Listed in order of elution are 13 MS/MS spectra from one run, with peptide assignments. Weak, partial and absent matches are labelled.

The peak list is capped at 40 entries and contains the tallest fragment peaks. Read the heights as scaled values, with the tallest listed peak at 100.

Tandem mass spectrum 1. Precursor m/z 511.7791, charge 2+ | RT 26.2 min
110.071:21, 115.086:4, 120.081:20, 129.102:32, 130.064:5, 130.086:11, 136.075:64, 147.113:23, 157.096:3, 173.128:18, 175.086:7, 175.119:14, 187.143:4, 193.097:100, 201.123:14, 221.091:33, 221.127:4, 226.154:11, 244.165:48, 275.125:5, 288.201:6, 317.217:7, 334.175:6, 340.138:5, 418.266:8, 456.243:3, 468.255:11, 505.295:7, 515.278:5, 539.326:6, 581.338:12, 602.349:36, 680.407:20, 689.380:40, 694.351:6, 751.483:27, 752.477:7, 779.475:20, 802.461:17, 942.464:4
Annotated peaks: 147.113 (y_1+), 317.217 (y_3+), 418.266 (y_4+), 505.295 (y_5+), 602.349 (y_6+), 689.380 (y_7+), 802.461 (y_8+), 221.091 (b_2+), 334.175 (b_3+), 129.102 (y_1-H2O+), 130.086 (y_1-NH3+), 193.097 (a_2+), 173.128 (int LS-CO), 201.123 (int LS), 456.243 (int PSTGL), 136.075 (imm. Y)
Leading candidate: GYLSPSTGLK [99%]
Bond coverage: 7 of 9; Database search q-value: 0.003; Peptide ends: one end was not made by the enzyme

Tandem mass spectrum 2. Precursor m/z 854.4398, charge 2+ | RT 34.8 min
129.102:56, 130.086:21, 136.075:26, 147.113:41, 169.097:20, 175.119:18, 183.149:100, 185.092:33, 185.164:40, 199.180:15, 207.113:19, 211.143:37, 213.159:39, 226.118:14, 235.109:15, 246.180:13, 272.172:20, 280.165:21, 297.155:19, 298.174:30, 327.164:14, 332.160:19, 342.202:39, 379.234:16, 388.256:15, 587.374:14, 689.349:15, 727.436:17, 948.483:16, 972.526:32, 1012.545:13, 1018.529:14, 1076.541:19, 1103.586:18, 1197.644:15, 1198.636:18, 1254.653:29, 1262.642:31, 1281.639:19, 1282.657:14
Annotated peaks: 147.113 (y_1+), 246.180 (y_2+), 388.256 (y_4+), 948.483 (y_9+), 1076.541 (y_10+), 1262.642 (y_12+), 235.109 (b_2+), 332.160 (b_3+), 129.102 (y_1-H2O+), 130.086 (y_1-NH3+), 1012.545 (y_10-CH4SO+), 1198.636 (y_12-CH4SO+), 207.113 (a_2+), 280.165 (int PIS-H2O), 298.174 (int PIS), 136.075 (imm. Y)
Leading candidate: YAPISVQDVM[+15.9949]AQAAVK picked at isotope +1 [99%]
Bond coverage: 8 of 15; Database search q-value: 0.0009; Protein match: ATP-grasp domain-containing protein (PCOR1329_LOCUS4441, A0ABN9PN23)

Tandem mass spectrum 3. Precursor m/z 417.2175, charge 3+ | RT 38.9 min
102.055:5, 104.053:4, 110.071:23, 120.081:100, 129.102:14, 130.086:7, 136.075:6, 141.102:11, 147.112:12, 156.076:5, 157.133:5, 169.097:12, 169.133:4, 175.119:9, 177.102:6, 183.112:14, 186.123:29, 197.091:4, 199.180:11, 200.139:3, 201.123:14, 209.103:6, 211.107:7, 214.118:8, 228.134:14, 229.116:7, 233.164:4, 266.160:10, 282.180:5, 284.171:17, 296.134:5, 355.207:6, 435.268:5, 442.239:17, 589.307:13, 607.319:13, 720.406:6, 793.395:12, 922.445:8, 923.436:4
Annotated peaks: 147.112 (y_1+), 284.171 (y_2+), 355.207 (y_3+), 442.239 (y_4+), 589.307 (y_5+), 793.395 (y_7+), 922.445 (y_8+), 228.134 (b_2+), 129.102 (y_1-H2O+), 130.086 (y_1-NH3+), 266.160 (y_2-H2O+), 211.107 (b_2-NH3+), 200.139 (a_2+), 186.123 (int NV-CO), 201.123 (int VE-CO), 209.103 (int AH), 214.118 (int NV), 229.116 (int VE), 296.134 (int SAH), 102.055 (imm. E), 110.071 (imm. H), 120.081 (imm. F)
Leading candidate: LNVEGFFSAHK picked at isotope +1 [99%]
Bond coverage: 8 of 10; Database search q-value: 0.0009; Protein match: D-xylose 1-dehydrogenase (NADP(+), D-xylono-1,5-lactone-forming) (PCOR1329_LOCUS57407, A0ABN9VEW8)

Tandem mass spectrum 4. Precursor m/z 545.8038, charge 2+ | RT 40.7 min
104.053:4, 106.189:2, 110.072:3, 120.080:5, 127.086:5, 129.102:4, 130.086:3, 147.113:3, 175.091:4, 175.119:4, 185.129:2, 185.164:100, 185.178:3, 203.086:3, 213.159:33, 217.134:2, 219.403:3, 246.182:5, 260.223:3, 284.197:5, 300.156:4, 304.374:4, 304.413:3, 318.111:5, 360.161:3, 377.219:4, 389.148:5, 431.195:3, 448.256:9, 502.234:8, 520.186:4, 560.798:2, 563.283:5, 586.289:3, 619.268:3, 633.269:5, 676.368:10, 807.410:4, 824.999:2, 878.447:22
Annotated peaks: none
Leading candidate: no confident match

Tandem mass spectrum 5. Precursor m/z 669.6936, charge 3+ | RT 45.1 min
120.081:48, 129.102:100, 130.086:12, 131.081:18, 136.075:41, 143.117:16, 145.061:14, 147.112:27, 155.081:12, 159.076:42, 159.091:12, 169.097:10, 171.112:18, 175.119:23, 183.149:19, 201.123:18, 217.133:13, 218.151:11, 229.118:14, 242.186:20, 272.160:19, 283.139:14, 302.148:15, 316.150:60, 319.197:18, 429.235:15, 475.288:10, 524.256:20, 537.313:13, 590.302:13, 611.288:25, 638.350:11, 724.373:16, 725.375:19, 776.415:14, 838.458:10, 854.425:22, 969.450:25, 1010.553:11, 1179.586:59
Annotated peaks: 147.112 (y_1+), 218.151 (y_2+), 319.197 (y_3+), 475.288 (y_5+), 638.350 (y_6+), 854.425 (y_8+), 969.450 (y_9+), 1179.586 (y_11+), 590.302 (y_11++), 159.076 (b_2+), 272.160 (b_3+), 129.102 (y_1-H2O+), 130.086 (y_1-NH3+), 201.123 (y_2-NH3+), 131.081 (a_2+), 316.150 (int LSD), 429.235 (int LSDL), 136.075 (imm. Y)
Leading candidate: TGLSDLLKPLN[+0.9840]SEYGVTAK [99%]
Bond coverage: 10 of 18; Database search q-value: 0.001

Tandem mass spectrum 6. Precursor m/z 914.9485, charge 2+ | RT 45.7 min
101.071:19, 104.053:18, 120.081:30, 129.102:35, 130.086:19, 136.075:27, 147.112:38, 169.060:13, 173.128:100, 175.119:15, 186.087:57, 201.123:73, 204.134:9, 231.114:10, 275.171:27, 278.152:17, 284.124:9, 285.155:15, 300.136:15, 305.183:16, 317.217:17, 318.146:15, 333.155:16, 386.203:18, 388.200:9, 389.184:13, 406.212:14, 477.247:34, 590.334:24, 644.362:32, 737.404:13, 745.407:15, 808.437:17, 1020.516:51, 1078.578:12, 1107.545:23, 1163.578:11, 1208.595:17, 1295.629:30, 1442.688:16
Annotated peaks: 147.112 (y_1+), 278.152 (y_2+), 406.212 (y_3+), 477.247 (y_4+), 590.334 (y_5+), 737.404 (y_6+), 808.437 (y_7+), 1020.516 (y_9+), 1107.545 (y_10+), 1208.595 (y_11+), 1295.629 (y_12+), 1442.688 (y_13+), 201.123 (b_2+), 386.203 (b_4+), 129.102 (y_1-H2O+), 130.086 (y_1-NH3+), 388.200 (y_3-H2O+), 389.184 (y_3-NH3+), 173.128 (a_2+), 186.087 (int GQ), 284.124 (int PDA), 285.155 (int VGQ), 333.155 (int GQF), 101.071 (imm. Q), 104.053 (imm. M), 120.081 (imm. F)
Leading candidate: TVGQFSTSPDAFLAQMK picked at isotope +1 [99%]
Bond coverage: 13 of 16; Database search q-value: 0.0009; Protein match: Protein translocase subunit SecA (PCOR1329_LOCUS881, A0ABN9P939)

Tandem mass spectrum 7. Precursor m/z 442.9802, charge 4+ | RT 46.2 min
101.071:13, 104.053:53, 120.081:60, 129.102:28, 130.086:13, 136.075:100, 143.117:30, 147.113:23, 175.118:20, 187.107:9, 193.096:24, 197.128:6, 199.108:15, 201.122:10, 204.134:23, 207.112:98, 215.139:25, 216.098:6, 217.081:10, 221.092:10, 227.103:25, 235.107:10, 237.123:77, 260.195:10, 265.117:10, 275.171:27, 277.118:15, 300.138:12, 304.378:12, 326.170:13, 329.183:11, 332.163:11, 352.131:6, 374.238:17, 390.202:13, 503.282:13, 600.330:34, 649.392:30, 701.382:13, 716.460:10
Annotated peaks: 147.113 (y_1+), 204.134 (y_2+), 275.171 (y_3+), 374.238 (y_4+), 503.282 (y_5+), 600.330 (y_6+), 701.382 (y_7+), 187.107 (b_2+), 129.102 (y_1-H2O+), 130.086 (y_1-NH3+), 300.138 (b_3-H2O+), 326.170 (int PEV), 332.163 (int SML), 352.131 (int MGY), 104.053 (imm. M), 136.075 (imm. Y)
Leading candidate: VSMLATMGYITPEVAGK picked at isotope +1 [99%]
Bond coverage: 8 of 16; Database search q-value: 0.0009

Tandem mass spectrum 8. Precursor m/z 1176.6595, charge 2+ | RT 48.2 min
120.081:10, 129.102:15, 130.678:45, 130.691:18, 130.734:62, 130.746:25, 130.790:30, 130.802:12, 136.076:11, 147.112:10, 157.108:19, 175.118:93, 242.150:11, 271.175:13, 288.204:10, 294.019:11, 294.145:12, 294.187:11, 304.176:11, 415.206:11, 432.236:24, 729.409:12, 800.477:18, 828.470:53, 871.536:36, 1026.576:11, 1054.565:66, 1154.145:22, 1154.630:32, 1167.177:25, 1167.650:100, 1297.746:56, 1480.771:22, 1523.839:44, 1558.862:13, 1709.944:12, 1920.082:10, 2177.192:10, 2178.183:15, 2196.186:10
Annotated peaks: 175.118 (y_1+), 288.204 (y_2+), 871.536 (y_7+), 1297.746 (y_11+), 1523.839 (y_13+), 1709.944 (y_15+), 1920.082 (y_17+), 304.176 (b_2+), 432.236 (b_3+), 729.409 (b_6+), 828.470 (b_7+), 1054.565 (b_9+), 1480.771 (b_13+), 2177.192 (b_19+), 157.108 (y_1-H2O+), 271.175 (y_2-NH3+), 2178.183 (y_19-NH3+), 415.206 (b_3-NH3+), 800.477 (a_7+), 1026.576 (a_9+), 1167.650 (parent-NH3++), 242.150 (int IQ), 120.081 (imm. F)
Leading candidate: RFQPISVPEPTVEQTIQILR picked at isotope +1 [90%]
Bond coverage: 9 of 19; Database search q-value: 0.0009; Protein match: Clp R domain-containing protein (PCOR1329_LOCUS69694, A0ABN9WV57)

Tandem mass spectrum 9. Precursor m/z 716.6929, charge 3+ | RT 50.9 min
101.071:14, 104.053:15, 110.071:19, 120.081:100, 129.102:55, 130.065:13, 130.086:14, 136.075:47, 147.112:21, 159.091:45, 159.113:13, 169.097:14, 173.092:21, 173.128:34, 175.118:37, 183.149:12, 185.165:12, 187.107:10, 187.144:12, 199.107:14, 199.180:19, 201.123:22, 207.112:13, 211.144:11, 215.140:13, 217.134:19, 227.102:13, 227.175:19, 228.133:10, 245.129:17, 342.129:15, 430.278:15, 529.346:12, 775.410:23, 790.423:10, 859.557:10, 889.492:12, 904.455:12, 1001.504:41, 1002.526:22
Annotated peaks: 175.118 (y_1+), 430.278 (y_4+), 529.346 (y_5+), 775.410 (y_7+), 904.455 (y_8+), 1001.504 (y_9+), 245.129 (b_5-H2O++), 342.129 (int PED), 104.053 (imm. M), 120.081 (imm. F), 136.075 (imm. Y)
Leading candidate: TKGYGFVSFSAPEDMVAALR picked at isotope +2 [90%]
Bond coverage: 6 of 19; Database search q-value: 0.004; Protein match: RRM domain-containing protein (PCOR1329_LOCUS7124, A0ABN9Q2D4)

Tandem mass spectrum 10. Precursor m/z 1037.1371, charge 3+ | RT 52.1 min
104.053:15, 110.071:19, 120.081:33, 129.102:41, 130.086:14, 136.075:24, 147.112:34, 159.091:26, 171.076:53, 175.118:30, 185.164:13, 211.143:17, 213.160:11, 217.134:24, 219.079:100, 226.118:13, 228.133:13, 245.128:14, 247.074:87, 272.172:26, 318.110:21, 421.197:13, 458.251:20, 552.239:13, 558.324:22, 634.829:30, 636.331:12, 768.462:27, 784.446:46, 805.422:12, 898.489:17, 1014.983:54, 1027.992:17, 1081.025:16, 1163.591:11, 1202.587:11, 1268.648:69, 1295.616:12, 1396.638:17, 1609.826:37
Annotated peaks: 175.118 (y_1+), 272.172 (y_2+), 458.251 (y_3+), 784.446 (y_6+), 898.489 (y_7+), 1268.648 (y_10+), 634.829 (y_10++), 1609.826 (y_13+), 805.422 (y_13++), 1081.025 (y_17++), 1202.587 (y_20++), 1295.616 (y_22++), 421.197 (int PWH), 552.239 (int PWHM), 104.053 (imm. M), 110.071 (imm. H), 159.091 (imm. W)
Leading candidate: DM[+15.9949]AGGAGEGGEPWHMPLMPSWNPTKWPR picked at isotope +1 [70%]; or DMAGGAGEGGEPWHM[+15.9949]PLMPSWNPTKWPR picked at isotope +1 [10%]
Same sequence; the site is what is uncertain.
Protein match: Methyltransferase (PCOR1329_LOCUS43456, A0ABN9TYW1)

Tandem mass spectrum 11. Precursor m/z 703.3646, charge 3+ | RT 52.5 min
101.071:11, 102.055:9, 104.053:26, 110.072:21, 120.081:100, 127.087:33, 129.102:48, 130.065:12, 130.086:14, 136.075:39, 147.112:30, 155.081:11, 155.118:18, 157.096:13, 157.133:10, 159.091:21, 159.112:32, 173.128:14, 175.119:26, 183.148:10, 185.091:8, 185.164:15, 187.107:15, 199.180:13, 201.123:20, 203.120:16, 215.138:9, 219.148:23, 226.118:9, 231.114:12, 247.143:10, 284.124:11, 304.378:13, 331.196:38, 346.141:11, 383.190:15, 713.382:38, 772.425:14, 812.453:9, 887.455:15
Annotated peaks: 175.119 (y_1+), 772.425 (y_7+), 887.455 (y_8+), 247.143 (b_2+), 219.148 (a_2+), 102.055 (imm. E), 104.053 (imm. M), 120.081 (imm. F)
Leading candidate: FVMNGGLIVGTMDGANIEIR picked at isotope +1 [55%]

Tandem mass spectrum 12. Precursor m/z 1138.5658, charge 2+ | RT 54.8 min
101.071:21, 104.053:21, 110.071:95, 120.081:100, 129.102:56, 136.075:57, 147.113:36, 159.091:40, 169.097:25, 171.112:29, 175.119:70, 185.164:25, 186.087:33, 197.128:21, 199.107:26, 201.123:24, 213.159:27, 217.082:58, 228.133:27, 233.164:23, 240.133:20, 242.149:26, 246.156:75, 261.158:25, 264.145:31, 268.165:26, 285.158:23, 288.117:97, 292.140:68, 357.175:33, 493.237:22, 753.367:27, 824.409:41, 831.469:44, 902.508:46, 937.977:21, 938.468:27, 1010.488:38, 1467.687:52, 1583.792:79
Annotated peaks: 175.119 (y_1+), 246.156 (y_2+), 1583.792 (y_13+), 937.977 (y_16++), 217.082 (b_2+), 288.117 (b_3+), 233.164 (int FL-CO), 261.158 (int FL), 268.165 (int IPG), 292.140 (int PGH), 110.071 (imm. H), 120.081 (imm. F), 136.075 (imm. Y), 159.091 (imm. W)
Leading candidate: SEAIPGHPGVNVFLYFWDAR picked at isotope +1 [70%]

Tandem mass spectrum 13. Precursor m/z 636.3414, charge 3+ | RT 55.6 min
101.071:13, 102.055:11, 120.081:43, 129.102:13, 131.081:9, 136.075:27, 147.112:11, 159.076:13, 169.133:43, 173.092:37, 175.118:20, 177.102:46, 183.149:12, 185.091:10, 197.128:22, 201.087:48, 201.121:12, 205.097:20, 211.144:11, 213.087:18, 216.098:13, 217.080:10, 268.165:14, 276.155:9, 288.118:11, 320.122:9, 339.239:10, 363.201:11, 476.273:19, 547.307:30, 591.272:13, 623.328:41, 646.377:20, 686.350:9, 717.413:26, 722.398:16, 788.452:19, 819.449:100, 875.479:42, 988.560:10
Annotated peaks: 175.118 (y_1+), 623.328 (y_4+), 722.398 (y_5+), 819.449 (y_6+), 205.097 (b_2+), 320.122 (b_3+), 686.350 (b_7+), 177.102 (a_2+), 268.165 (int PLG), 288.118 (int TDA), 120.081 (imm. F), 136.075 (imm. Y)
Leading candidate: GFDPLGVTDALPVYWVR picked at isotope +2 [90%]
Bond coverage: 7 of 16; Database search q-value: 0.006

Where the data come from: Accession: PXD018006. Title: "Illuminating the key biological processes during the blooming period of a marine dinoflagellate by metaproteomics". This one is from Prorocentrum donghaiense. The sample: material: cells (field phytoplankton); setting: coastal sea, dinoflagellate bloom area; extract: tryptic peptides, high-pH reversed-phase fraction. Proteins were proteolysed with trypsin. MS instrument: Q Exactive HF | fragmentation: HCD.